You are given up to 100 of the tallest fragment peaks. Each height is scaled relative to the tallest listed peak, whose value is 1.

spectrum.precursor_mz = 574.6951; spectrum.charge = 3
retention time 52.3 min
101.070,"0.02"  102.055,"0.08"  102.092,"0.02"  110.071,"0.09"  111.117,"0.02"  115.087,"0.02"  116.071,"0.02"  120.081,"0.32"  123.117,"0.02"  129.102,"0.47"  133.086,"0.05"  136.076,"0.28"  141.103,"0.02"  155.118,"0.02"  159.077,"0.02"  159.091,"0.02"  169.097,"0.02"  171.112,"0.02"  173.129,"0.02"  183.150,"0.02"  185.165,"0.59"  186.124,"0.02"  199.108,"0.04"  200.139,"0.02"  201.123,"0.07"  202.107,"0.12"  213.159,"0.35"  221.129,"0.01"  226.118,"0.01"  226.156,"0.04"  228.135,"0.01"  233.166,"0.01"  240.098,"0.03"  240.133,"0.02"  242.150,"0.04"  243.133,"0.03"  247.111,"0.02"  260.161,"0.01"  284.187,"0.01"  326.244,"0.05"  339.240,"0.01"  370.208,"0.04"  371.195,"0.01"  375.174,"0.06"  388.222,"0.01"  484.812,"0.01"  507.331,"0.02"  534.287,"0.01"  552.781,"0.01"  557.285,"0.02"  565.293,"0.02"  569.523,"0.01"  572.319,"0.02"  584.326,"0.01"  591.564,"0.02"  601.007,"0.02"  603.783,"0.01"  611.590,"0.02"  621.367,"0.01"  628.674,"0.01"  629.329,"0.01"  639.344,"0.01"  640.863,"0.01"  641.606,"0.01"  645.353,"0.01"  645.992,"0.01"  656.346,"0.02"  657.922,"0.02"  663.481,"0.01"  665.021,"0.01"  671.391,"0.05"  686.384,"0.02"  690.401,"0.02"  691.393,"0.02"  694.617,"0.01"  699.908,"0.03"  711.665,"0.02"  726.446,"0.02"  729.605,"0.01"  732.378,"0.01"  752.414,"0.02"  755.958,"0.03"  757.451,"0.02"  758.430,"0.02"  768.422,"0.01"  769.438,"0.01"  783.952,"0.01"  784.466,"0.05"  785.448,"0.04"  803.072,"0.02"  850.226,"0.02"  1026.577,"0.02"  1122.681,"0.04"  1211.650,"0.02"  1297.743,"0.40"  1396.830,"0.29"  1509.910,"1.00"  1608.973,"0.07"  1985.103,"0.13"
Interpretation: IVLVGGSTRIPKIQQL
Confidence: very likely, 90%
Formula: C78H140N22O21
Intensity explained: 50%
Source protein: Endoplasmic reticulum chaperone BiP (Hspa5, P20029)
Species: Mus musculus
Precursor neutral mass: 1721.063 Da
Peak annotations: 260.161 y2 | 388.222 y3 | 726.446 y6 | 1297.743 y12 | 1396.830 y13 | 1509.910 y14 | 1608.973 y15 | 213.159 b2 | 326.244 b3 | 242.150 y2-H2O | 243.133 y2-NH3 | 370.208 y3-H2O | 371.195 y3-NH3 | 640.863 y12-NH3++ | 690.401 y13-NH3++ | 185.165 a2 | 226.156 internal PK | 339.240 internal IPK | 101.070 imm. Q

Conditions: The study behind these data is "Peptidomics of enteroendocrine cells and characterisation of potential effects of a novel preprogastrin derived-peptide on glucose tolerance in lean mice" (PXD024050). Source organism: Mus musculus. The peptides went into the measurement without being digested by a protease. What were the spectra measured on? Q Exactive.